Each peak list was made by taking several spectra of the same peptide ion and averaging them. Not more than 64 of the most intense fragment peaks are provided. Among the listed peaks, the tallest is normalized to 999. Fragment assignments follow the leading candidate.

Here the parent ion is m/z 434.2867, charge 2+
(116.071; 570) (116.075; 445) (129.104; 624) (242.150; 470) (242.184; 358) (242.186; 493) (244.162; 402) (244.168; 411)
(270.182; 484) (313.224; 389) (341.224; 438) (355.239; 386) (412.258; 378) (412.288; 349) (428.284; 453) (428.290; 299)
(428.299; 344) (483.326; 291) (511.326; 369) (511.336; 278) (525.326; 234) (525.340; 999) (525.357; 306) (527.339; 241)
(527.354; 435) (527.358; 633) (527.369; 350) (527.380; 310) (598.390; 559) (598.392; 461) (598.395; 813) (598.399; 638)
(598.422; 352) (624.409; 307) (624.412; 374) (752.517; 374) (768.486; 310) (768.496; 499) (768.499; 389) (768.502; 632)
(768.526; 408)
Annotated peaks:
  116.071 y1 +P
  244.168 y2 +K
  428.284 y4 +AL
  527.354 y5 +V
  598.392 y6 +A
  768.499 y8 +GI
  270.182 b3 +VGI
  341.224 b4 +A
  511.326 b6 +VA
  624.409 b7 +L
  752.517 b8 +K
  129.104 a2
  242.186 a3
  313.224 a4
  483.326 a6
  242.150 int. GIA
  355.239 int. IAVA
  412.288 int. VALK
Proposed sequence: VGIAVALKP (99%)
Modified residues: none; Formula: C41H74N10O10; Theoretical neutral mass: 866.5589 Da; Backbone bonds with an ion: 7 of 8; Residues whose order the peaks leave open: G2-I3

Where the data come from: Species sampled: Zea mays. Note that fragmentation was by CID.